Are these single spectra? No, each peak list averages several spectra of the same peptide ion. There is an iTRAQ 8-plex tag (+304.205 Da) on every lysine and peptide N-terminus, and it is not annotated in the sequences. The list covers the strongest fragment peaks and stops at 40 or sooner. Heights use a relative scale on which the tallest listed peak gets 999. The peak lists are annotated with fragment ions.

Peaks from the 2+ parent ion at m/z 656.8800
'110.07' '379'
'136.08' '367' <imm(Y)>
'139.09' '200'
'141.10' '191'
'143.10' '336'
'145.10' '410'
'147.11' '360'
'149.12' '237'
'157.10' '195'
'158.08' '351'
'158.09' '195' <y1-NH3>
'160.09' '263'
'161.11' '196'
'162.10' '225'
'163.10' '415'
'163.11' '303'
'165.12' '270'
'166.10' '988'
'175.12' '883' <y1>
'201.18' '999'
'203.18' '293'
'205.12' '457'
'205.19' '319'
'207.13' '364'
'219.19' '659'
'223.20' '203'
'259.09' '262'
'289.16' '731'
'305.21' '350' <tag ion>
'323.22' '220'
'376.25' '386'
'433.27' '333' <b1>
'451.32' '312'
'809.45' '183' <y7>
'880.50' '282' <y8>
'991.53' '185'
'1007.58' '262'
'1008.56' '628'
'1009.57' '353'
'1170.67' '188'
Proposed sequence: QAGLSYITR [90%]
PTMs: only the fixed ones | Elemental formula: C51[13C]7H97N16[15N]O17 | Calculated mass: 1311.7454 Da | Cleavages seen: 3 of 8 | Organism: Escherichia coli

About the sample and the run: This one is from Escherichia coli. Fragmentation mode: HCD.